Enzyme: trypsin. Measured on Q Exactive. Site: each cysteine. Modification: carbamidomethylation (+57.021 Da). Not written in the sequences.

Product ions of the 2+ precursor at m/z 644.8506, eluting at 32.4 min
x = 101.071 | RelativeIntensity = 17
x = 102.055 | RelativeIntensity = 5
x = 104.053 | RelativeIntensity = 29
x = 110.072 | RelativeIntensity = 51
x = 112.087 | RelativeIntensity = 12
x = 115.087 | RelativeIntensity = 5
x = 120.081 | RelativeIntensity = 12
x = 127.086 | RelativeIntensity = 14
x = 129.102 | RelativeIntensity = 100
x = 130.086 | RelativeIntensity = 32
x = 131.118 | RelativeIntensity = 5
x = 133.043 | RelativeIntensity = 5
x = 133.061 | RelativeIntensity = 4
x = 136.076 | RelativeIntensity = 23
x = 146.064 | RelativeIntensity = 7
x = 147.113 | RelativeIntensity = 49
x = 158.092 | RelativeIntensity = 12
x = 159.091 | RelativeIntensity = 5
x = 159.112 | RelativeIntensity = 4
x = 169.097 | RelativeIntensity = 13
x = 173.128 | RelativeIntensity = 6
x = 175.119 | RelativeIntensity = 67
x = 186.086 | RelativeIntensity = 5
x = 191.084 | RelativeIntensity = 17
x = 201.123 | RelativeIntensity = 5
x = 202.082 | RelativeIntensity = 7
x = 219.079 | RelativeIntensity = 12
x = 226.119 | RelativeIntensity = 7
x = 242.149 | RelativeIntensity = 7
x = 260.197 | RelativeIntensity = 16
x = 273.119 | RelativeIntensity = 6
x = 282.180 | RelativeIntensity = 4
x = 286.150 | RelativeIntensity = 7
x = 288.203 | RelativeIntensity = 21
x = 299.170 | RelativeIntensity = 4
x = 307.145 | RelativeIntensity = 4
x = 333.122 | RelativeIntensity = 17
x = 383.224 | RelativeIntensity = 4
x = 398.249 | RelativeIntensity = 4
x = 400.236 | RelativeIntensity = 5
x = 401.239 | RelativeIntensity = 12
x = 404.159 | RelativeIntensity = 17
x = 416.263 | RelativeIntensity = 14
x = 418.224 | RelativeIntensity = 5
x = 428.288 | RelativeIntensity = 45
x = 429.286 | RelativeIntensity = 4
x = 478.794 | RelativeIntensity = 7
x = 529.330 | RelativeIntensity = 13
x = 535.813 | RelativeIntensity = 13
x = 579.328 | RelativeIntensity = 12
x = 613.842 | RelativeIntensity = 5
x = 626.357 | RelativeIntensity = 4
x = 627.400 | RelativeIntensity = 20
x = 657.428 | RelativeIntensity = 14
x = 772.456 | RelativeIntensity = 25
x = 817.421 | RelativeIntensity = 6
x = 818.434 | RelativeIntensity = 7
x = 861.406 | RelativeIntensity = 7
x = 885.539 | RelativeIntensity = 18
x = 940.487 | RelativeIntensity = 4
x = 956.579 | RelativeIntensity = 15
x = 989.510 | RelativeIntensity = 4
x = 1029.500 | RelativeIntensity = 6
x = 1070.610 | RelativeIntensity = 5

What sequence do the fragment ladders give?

The precursor at m/z 644.8506, charge 2+, has a neutral mass of 1287.687 Da.

y-ion ladder, read starting at the C-terminus, from H2O plus a proton (19.018):
y1 147.113: +128.095 = K
y2 260.197: +113.084 = L/I
y4 428.288: +168.091 = tentatively A + P, order unknown
y5 529.330: +101.042 = T
y6 657.428: +128.098 = K
y7 772.456: +115.028 = D
y8 885.539: +113.083 = L/I
y9 956.579: +71.040 = A
y10 1070.610: +114.031 = N
Remainder from the last y ion to MH+: 218.08 = tentatively A + M(+15.99), or M + S, order unknown

With a proton (1.007) as the starting point, the b ladder from the N-terminus reads:
b2 219.079: +218.072 = tentatively A + M(+15.99), or M + S, order unknown
b3 333.122: +114.043 = N
b4 404.159: +71.037 = A
b? 861.406: +457.247 = a gap, not read here
b? 1029.500: +168.094 = tentatively A + P, order unknown
Whole peptide (MH+, less water) minus the last b ion: 241.18 = tentatively K + L/I, order unknown

Reading, N- to C-terminus: <gap 218.072>NALDKT<gap 168.094>LK (unresolved stretches are given as masses). L = Leu or Ile.

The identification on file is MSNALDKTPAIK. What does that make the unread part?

The gap of 218.072 is MS, calculated 218.073.
The gap of 168.094 is PA, calculated 168.090.
Total: 1287.686 Da calculated, 1287.687 Da from the precursor.

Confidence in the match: 99%
Marked peaks: imm(M) = 104.053; y1-18 = 129.102; y1-17 = 130.086; y1 = 147.113; int. NA-28 = 158.092; int. PA = 169.097; int. NA = 186.086; a2 = 191.084; int. SN = 202.082; b2 = 219.079; y2 = 260.197; int. SNA = 273.119; int. PAI = 282.180; int. NAL = 299.170; b3 = 333.122; b4 = 404.159; y4 = 428.288; y9^2 = 478.794; y5 = 529.330; y10^2 = 535.813; y11^2 = 579.328; y6 = 657.428; y7 = 772.456; b8 = 861.406; y8 = 885.539; y9 = 956.579; b10 = 1029.500; y10 = 1070.610